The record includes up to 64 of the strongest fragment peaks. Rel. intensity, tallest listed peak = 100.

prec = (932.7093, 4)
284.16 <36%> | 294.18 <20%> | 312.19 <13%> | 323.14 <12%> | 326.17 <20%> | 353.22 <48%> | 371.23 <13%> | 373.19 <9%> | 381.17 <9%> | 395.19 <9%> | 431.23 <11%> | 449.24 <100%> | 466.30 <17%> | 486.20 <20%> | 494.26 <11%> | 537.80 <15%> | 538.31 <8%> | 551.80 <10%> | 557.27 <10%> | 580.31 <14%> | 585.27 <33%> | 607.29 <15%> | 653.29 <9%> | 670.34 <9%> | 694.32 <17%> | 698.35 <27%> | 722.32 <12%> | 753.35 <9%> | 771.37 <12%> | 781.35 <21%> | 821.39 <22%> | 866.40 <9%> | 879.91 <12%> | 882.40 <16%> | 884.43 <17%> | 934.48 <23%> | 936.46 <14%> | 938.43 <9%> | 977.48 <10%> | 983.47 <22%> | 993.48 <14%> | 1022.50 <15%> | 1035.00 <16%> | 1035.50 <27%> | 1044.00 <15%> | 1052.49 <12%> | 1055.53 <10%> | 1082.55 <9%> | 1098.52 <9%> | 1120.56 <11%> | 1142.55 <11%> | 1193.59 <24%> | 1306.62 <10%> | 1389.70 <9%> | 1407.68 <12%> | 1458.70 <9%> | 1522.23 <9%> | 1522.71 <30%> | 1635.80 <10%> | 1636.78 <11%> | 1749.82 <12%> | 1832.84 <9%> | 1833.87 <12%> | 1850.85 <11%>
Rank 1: VHPDLC[+57.0215]VIWVDAHTDINTPLTTSSGNLHGQPVSF, probability 90%
Elemental formula: C165H251N45O52S
Calculated monoisotopic mass: 3726.8100 Da
Precursor mass error: -0.5 ppm
Intensity explained: 48%
Bond coverage: 12 of 33
Measured neutral mass: 3726.808 Da
Peaks accounted for:
ion	m/z
int. PVS	284.16
int. TPL-H2O	294.18
int. TPL	312.19
int. HGQ	323.14
int. PDL	326.17
int. LC[+57.0215]V	373.19
y(4)-H2O	431.23
y(4)	449.24
int. PDLC[+57.0215]	486.20
int. PDLC[+57.0215]V	585.27
int. PDLC[+57.0215]VI	698.35
b(6)	722.32
y(7)	771.37
b(7)	821.39
b(15)++	879.91
b(8)	934.48
b(16)++	936.46
b(17)++	993.48
b(18)-H2O++	1035.00
b(18)-NH3++	1035.50
b(18)++	1044.00
y(10)	1055.53
b(9)	1120.56
y(11)	1142.55

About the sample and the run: The digesting enzyme was trypsin. Spectra were acquired by HCD fragmentation.